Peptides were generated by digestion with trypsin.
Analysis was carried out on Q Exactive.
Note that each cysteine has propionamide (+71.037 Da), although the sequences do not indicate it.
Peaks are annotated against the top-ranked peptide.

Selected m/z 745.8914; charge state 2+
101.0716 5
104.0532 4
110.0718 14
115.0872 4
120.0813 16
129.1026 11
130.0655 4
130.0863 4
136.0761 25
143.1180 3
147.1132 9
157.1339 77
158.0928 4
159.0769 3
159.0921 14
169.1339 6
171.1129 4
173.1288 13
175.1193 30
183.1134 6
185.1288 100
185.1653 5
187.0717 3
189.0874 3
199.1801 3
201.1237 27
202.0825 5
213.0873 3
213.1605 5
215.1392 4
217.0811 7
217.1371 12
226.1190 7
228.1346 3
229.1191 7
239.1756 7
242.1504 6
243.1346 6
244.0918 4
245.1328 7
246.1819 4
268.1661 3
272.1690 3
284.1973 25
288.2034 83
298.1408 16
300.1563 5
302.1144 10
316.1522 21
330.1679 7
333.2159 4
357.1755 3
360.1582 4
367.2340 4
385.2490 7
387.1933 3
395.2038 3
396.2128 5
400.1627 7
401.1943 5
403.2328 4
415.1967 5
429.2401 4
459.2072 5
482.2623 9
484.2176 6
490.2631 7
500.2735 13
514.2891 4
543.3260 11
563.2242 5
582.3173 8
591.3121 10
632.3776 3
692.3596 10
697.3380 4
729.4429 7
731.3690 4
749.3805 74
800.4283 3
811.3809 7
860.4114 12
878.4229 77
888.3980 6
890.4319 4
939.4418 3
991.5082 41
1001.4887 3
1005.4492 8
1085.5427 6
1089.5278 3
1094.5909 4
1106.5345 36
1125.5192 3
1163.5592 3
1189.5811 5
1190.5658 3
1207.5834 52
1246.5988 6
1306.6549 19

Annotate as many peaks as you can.
175.1193 -> y1 +R | 288.2034 -> y2 +I | 403.2328 -> y3 +D | 490.2631 -> y4 +S | 591.3121 -> y5 +T | 692.3596 -> y6 +T | 749.3805 -> y7 +G | 878.4229 -> y8 +E | 991.5082 -> y9 +I | 1106.5345 -> y10 +D | 1207.5834 -> y11 +T | 1306.6549 -> y12 +V | 185.1288 -> b2 +AI | 284.1973 -> b3 +V | 385.2490 -> b4 +T | 500.2735 -> b5 +D | 158.0928 -> y1-NH3 | 731.3690 -> y7-H2O | 860.4114 -> y8-H2O | 1189.5811 -> y11-H2O | 1190.5658 -> y11-NH3 | 367.2340 -> b4-H2O | 482.2623 -> b5-H2O | 157.1339 -> a2 | 159.0769 -> int GT | 173.1288 -> int VT-CO | 183.1134 -> int VT-H2O | 185.1653 -> int IV-CO | 187.0717 -> int EG | 189.0874 -> int TS | 201.1237 -> int VT | 213.1605 -> int IV | 215.1392 -> int IE-CO | 217.0811 -> int TD | 229.1191 -> int DI | 243.1346 -> int IE | 298.1408 -> int VTD-H2O | 300.1563 -> int IEG | 316.1522 -> int VTD | 330.1679 -> int TDI | 459.2072 -> int TDIE

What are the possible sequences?
AIVTDIEGTTSDIR, very strong, 99%

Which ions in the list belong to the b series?
b2, b3, b4 and b5.

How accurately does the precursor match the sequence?
+3.9 ppm, based on a calculated m/z of 745.8885.

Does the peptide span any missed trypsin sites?
No, none.